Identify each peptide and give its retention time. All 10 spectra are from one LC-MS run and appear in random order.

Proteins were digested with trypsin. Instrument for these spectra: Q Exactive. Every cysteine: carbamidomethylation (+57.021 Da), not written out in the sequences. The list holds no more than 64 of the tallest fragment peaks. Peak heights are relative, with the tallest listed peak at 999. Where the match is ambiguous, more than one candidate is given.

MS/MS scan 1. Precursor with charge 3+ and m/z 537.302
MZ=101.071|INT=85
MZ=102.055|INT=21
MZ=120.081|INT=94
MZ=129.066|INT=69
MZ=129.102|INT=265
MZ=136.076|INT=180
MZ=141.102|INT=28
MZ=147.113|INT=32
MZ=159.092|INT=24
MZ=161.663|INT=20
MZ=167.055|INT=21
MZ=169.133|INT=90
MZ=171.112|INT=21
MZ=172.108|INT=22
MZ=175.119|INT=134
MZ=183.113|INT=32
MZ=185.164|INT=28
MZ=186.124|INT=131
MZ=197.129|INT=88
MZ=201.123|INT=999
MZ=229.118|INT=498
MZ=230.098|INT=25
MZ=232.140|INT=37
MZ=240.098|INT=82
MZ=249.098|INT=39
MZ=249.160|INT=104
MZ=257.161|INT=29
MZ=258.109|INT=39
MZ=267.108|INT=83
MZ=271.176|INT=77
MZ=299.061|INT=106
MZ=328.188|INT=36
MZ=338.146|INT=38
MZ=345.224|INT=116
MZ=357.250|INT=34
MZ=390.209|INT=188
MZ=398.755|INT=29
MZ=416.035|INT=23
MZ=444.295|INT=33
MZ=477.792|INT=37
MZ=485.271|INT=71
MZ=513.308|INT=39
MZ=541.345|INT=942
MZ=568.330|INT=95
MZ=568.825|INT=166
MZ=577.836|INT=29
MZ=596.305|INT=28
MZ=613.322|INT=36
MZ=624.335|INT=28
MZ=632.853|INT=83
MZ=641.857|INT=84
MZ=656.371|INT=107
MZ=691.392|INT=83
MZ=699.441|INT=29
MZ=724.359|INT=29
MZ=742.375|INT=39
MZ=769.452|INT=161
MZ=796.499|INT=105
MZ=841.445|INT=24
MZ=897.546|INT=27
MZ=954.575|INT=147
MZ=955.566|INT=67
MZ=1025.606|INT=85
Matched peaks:
imm(Q)	101.071
imm(E)	102.055
AG internal	129.066
PV-CO internal	169.133
IG internal	171.112
y1	175.119
GK internal	186.124
PV internal	197.129
a2	201.123
b2	229.118
y2	232.140
EQ-H2O internal	240.098
AGK internal	257.161
EQ internal	258.109
y5++	271.176
b3	328.188
y3	345.224
y4	444.295
y9++	477.792
y10++	513.308
y5	541.345
y11-H2O++	568.330
y11-NH3++	568.825
b12-H2O++	624.335
y12-H2O++	632.853
y12++	641.857
y6	656.371
y13++	691.392
y7	769.452
b8	841.445
y8	897.546
y9	954.575
y10	1025.606
Best candidate: DLVEQAGKLDPVIGR
Confidence in the match: 0.99
Alternative assignments: n/a
RT: 121.3 min

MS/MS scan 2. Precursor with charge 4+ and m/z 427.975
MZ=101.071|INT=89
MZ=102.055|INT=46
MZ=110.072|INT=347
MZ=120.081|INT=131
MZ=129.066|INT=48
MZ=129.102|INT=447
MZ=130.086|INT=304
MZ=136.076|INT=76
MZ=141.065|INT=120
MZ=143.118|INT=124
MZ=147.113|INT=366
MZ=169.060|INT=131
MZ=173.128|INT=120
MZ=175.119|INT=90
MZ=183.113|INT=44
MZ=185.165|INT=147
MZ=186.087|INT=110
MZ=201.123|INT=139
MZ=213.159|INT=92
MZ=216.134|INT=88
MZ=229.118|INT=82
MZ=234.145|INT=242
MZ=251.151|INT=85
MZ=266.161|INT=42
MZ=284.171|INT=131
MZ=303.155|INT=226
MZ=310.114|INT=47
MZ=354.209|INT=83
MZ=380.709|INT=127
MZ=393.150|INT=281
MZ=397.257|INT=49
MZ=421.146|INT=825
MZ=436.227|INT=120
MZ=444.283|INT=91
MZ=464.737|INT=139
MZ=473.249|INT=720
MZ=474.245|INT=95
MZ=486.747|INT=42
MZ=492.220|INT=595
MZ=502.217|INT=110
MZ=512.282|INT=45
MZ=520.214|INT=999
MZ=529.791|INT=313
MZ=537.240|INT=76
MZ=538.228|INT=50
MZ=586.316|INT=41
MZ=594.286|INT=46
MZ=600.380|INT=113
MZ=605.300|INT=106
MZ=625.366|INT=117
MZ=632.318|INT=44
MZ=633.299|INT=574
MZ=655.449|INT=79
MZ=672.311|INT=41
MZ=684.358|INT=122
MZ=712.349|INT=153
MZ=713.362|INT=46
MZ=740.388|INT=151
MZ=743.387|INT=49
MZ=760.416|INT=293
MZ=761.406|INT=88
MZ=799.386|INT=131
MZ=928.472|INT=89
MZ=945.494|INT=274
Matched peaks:
imm(Q)	101.071
a1	102.055
imm(H)	110.072
y1-H2O	129.102
y1-NH3	130.086
y1	147.113
b2-H2O	169.060
LS-CO internal	173.128
LS-H2O internal	183.113
VI-CO internal	185.165
GQ internal	186.087
LS internal	201.123
VI internal	213.159
y2-H2O	216.134
y2	234.145
GDH internal	310.114
y6++	380.709
b4-H2O	421.146
y7-NH3++	436.227
y4	444.283
y8-NH3++	464.737
y8++	473.249
GQCR internal	502.217
b5-H2O	520.214
y9++	529.791
b5	538.228
y5	600.380
b11++	633.299
y6-NH3	743.387
y6	760.416
y8-NH3	928.472
y8	945.494
Best candidate: EGDHVIIGQCRPLSK
Confidence in the match: 0.99
Alternative assignments: n/a
RT: 53.2 min

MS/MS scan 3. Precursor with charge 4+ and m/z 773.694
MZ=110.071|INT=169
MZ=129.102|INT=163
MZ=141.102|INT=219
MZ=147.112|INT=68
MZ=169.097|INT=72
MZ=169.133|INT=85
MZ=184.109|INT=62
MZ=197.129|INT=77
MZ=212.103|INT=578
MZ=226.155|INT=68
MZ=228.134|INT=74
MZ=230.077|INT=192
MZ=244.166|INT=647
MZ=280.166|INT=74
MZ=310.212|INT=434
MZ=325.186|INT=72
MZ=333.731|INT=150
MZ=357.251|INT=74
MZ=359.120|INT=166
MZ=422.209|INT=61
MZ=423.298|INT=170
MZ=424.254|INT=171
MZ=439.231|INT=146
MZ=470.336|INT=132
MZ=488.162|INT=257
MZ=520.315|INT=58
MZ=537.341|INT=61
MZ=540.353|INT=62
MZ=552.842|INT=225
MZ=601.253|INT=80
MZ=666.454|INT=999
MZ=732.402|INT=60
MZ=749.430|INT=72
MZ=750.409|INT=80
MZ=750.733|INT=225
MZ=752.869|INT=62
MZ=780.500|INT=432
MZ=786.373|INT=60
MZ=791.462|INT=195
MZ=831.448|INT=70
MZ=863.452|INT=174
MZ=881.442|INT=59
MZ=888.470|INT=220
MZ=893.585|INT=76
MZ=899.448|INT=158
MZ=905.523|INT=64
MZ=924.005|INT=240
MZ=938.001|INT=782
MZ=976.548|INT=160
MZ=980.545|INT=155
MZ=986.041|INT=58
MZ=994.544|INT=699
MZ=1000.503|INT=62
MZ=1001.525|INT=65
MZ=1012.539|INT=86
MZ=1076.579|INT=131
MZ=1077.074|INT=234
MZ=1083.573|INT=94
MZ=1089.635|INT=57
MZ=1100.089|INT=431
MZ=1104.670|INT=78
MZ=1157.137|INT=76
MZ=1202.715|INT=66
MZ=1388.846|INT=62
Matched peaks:
imm(H)	110.071
y1-H2O	129.102
y1	147.112
PV-CO internal	169.133
PN-CO internal	184.109
PV internal	197.129
PN internal	212.103
y2-H2O	226.155
NI internal	228.134
b2	230.077
y2	244.166
VLP internal	310.212
LPN internal	325.186
y6++	333.731
y3	357.251
b3	359.120
PVLL internal	423.298
VLPN internal	424.254
PNIN internal	439.231
y4	470.336
b4	488.162
y10++	552.842
b5	601.253
y6	666.454
y7	780.500
b7	786.373
b16++	831.448
b8-H2O	881.442
b18++	888.470
y8	893.585
b8	899.448
b19++	938.001
b20-NH3++	986.041
b20++	994.544
b9	1012.539
b10	1083.573
b22++	1100.089
y10	1104.670
Best candidate: NDEELGKLLAGVTIAHGGVLPNINPVLLPK
Confidence in the match: 0.99
Alternative assignments: n/a
RT: 207.6 min

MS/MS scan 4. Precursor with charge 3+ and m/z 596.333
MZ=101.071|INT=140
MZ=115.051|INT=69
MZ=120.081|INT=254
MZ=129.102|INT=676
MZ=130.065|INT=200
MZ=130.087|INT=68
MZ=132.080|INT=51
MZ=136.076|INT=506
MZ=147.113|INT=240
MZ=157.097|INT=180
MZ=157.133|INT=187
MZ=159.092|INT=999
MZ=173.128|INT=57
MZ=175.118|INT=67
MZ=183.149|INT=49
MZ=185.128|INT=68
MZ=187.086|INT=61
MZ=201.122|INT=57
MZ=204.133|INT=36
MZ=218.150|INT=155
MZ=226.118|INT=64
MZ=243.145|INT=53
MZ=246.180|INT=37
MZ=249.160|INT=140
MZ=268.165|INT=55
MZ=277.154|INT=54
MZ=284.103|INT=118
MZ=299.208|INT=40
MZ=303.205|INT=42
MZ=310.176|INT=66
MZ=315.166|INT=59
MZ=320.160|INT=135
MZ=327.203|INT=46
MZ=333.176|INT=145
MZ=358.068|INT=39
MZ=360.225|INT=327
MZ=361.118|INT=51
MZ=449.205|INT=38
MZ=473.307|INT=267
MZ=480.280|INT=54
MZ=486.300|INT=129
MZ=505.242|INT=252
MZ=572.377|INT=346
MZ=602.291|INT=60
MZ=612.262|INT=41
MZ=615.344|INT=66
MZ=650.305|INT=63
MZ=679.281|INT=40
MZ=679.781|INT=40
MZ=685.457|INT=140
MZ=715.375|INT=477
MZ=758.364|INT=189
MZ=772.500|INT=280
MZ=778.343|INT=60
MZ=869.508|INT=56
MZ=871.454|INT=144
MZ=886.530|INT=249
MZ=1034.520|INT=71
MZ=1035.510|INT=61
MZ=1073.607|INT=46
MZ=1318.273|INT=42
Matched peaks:
GG internal	115.051
imm(F)	120.081
y1-H2O	129.102
y1-NH3	130.087
y1	147.113
GV internal	157.097
imm(W)	159.092
SL-CO internal	173.128
SL internal	201.122
b2-NH3	226.118
b2	243.145
y2	246.180
y3	303.205
NSL internal	315.166
VIGG internal	327.203
y4	360.225
y5	473.307
b4	505.242
y6	572.377
b5	602.291
y7	685.457
b6	715.375
y8	772.500
y9-NH3	869.508
y9	886.530
Best candidate: NKFDPLWNSLVIGGVK
Confidence in the match: 0.99
Alternative assignments: n/a
RT: 163.3 min

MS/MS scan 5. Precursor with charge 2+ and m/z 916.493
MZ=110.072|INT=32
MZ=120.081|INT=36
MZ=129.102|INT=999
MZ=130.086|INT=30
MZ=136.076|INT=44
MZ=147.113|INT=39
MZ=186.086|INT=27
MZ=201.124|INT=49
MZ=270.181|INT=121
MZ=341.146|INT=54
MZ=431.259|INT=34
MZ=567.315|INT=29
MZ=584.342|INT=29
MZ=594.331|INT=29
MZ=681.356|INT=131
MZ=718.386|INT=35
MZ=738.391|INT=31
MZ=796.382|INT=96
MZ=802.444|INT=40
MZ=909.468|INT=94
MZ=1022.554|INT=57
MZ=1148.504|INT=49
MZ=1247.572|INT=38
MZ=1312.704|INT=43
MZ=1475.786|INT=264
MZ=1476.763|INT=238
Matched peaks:
y1-H2O	129.102
y1-NH3	130.086
imm(Y)	136.076
y1	147.113
a2	201.124
PEN internal	341.146
y4	431.259
b10-H2O++	567.315
y5	594.331
y6	681.356
y13++	738.391
y7	796.382
y14++	802.444
y8	909.468
y9	1022.554
y13	1475.786
Best candidate: DLKPENLLLDSYGNLK
Confidence in the match: 0.99
Alternative assignments: n/a
RT: 152.4 min

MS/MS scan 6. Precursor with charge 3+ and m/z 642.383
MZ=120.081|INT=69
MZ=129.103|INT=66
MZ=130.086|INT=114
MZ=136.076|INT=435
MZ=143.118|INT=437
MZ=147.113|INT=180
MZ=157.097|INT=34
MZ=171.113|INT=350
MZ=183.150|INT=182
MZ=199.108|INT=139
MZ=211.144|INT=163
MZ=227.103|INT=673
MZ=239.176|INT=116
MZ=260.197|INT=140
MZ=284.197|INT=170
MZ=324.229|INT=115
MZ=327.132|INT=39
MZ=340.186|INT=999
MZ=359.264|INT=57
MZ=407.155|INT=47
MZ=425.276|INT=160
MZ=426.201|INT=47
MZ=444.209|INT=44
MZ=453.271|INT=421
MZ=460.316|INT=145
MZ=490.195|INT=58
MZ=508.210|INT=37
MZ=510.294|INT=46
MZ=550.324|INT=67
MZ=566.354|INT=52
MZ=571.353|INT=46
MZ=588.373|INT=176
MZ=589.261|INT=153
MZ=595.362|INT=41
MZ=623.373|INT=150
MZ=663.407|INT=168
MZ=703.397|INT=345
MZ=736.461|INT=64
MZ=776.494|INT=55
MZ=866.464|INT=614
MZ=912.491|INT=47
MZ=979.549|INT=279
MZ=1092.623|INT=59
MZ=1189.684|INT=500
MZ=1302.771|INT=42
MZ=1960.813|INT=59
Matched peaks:
y1-H2O	129.103
y1-NH3	130.086
imm(Y)	136.076
a2	143.118
y1	147.113
b2	171.113
LP-CO internal	183.150
PE-CO internal	199.108
LP internal	211.144
PE internal	227.103
y2	260.197
b3	284.197
LLP internal	324.229
LPE internal	340.186
y3	359.264
YDQ internal	407.155
DQTV internal	444.209
LLPE internal	453.271
y4	460.316
b5	510.294
PELLP internal	550.324
y5	588.373
b6	623.373
PELLPL internal	663.407
y6	703.397
b7	736.461
y7	866.464
y8	979.549
y9	1092.623
y10	1189.684
y11	1302.771
Best candidate: GLLPELLPLLYDQTVIK
Confidence in the match: 0.99
Alternative assignments: n/a
RT: 236.7 min

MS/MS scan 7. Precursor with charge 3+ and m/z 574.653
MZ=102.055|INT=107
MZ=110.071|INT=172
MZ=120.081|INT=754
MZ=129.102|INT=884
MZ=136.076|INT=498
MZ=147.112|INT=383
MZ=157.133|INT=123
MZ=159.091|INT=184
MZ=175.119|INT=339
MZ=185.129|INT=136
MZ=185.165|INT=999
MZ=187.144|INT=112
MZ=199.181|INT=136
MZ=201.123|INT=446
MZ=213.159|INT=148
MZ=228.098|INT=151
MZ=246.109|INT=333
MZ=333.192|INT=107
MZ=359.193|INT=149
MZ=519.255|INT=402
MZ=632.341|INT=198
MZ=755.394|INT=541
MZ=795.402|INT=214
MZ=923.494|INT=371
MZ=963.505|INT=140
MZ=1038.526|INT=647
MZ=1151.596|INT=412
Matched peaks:
imm(E)	102.055
imm(Y)	136.076
AI-CO internal	157.133
y1	175.119
AI internal	185.129
a2	185.165
b2	213.159
SSA-H2O internal	228.098
SSA internal	246.109
y3	333.192
SSAI internal	359.193
y5	519.255
y6	632.341
y14++	755.394
y7	795.402
y8	923.494
y9	1038.526
y10	1151.596
Best candidate: IVSSAIIDKYIGESAR
Confidence in the match: 0.99
Alternative assignments: n/a
RT: 126.6 min

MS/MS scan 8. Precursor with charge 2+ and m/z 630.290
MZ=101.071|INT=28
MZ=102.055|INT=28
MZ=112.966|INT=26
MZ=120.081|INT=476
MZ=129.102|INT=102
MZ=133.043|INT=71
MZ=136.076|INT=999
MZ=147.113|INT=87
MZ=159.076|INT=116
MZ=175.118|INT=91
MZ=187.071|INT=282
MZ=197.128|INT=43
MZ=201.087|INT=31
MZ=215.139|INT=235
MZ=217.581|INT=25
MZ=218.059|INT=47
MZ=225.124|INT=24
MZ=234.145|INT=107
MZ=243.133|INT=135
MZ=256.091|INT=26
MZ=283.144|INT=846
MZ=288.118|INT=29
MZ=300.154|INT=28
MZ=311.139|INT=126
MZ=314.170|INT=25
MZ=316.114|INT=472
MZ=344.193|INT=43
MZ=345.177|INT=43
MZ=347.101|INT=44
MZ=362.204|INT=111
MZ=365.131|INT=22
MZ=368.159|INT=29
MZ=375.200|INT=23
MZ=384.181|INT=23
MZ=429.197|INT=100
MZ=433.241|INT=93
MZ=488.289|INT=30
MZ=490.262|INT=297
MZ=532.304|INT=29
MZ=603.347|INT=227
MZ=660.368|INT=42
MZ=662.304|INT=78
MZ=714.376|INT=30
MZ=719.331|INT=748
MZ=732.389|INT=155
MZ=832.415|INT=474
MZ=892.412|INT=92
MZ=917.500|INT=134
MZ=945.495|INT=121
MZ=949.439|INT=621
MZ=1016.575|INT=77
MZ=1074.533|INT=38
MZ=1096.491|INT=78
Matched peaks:
imm(Q)	101.071
imm(E)	102.055
imm(F)	120.081
y1-H2O	129.102
imm(C(cam))	133.043
imm(Y)	136.076
y1	147.113
EL-CO internal	215.139
GC internal	218.059
EL-H2O internal	225.124
y2	234.145
EL internal	243.133
a2	283.144
ELG internal	300.154
b2	311.139
y3-H2O	344.193
y3-NH3	345.177
GCE internal	347.101
y3	362.204
FGC internal	365.131
b3	368.159
y4	433.241
y5	490.262
y6	603.347
y7-H2O	714.376
y7	732.389
y8	892.412
y9	949.439
Best candidate: YFGCELGAQSK
Confidence in the match: 0.99
Alternative assignments: n/a
RT: 70.7 min

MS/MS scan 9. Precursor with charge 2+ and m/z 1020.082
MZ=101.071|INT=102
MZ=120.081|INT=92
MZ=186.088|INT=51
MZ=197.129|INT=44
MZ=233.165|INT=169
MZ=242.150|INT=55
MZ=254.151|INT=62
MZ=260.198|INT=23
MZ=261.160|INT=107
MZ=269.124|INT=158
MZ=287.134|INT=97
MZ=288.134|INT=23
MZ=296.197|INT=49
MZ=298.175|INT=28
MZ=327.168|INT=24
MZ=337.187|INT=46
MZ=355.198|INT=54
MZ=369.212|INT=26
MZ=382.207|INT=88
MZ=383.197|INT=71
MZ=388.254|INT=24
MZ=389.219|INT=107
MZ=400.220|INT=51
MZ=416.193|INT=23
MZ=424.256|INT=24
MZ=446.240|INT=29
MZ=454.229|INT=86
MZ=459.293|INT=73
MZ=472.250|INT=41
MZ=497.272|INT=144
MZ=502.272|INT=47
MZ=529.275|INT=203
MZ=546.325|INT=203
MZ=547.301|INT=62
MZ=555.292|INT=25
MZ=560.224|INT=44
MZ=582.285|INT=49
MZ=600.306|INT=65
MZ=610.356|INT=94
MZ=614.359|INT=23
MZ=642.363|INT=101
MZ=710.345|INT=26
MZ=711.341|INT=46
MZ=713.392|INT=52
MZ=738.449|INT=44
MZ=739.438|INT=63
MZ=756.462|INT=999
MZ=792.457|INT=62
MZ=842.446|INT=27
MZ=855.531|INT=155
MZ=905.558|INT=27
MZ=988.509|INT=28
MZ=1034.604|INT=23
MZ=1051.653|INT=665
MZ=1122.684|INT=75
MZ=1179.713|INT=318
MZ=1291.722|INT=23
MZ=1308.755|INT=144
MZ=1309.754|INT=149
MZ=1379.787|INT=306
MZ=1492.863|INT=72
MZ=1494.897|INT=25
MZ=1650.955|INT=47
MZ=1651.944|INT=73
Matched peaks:
imm(Q)	101.071
imm(F)	120.081
QG internal	186.088
PV internal	197.129
a2	233.165
IQ internal	242.150
y2	260.198
b2	261.160
QGT-H2O internal	269.124
QGT internal	287.134
PVV internal	296.197
PIS internal	298.175
PISA internal	369.212
y3	388.254
b3	389.219
IQGT internal	400.220
b4	446.240
y4	459.293
PISAQ internal	497.272
b5-H2O	529.275
y5	546.325
PISAQL internal	610.356
b6-H2O	642.363
b7-H2O	713.392
y7-H2O	738.449
y7-NH3	739.438
y7	756.462
b8-H2O	842.446
y8	855.531
b10	988.509
y10	1051.653
y11	1122.684
y12	1179.713
y13-NH3	1291.722
y13	1308.755
y13 isotope	1309.754
y14	1379.787
y15	1492.863
y17	1650.955
Best candidate: FIQGTIAEGAPVVPISAQLK
Confidence in the match: 0.99
Alternative assignments: n/a
RT: 143.3 min

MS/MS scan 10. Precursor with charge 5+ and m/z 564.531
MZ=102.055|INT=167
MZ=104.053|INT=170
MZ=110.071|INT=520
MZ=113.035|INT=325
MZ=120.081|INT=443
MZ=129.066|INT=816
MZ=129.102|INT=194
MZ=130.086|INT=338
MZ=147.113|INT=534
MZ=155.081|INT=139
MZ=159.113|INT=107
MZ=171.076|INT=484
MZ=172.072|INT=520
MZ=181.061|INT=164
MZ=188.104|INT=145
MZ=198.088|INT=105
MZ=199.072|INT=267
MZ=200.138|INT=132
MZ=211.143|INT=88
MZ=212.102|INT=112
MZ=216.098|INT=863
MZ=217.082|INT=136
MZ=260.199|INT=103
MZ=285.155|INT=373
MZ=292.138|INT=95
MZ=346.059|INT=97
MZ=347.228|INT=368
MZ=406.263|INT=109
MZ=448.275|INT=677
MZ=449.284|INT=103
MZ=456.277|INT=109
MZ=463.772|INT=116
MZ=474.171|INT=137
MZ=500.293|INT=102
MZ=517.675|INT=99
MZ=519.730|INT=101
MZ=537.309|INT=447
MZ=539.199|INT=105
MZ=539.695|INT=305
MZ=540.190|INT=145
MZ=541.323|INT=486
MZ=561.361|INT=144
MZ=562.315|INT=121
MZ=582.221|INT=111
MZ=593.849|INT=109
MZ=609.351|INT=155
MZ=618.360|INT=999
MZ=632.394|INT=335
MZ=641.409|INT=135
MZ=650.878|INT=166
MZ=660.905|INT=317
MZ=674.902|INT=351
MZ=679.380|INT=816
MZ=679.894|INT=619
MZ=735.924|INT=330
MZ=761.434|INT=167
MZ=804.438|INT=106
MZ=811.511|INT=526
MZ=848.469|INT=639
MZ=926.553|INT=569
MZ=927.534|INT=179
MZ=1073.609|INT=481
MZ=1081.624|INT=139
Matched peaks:
imm(E)	102.055
imm(F)	120.081
y1-H2O	129.102
y1-NH3	130.086
y1	147.113
GP internal	155.081
GN internal	172.072
PL internal	211.143
GPG internal	212.102
y2	260.199
LGN internal	285.155
y7++	406.263
b8++	456.277
y8++	463.772
y9++	537.309
b10++	541.323
y10++	593.849
b12-H2O++	609.351
b12++	618.360
y5	641.409
y11++	650.878
b13++	674.902
y12++	679.380
y13++	735.924
y7	811.511
y8	926.553
y9	1073.609
b10	1081.624
Best candidate: TRKPLSVELGPGILGNIFDGIQRPLK
Confidence in the match: 0.99
Alternative assignments: n/a
RT: 187.4 min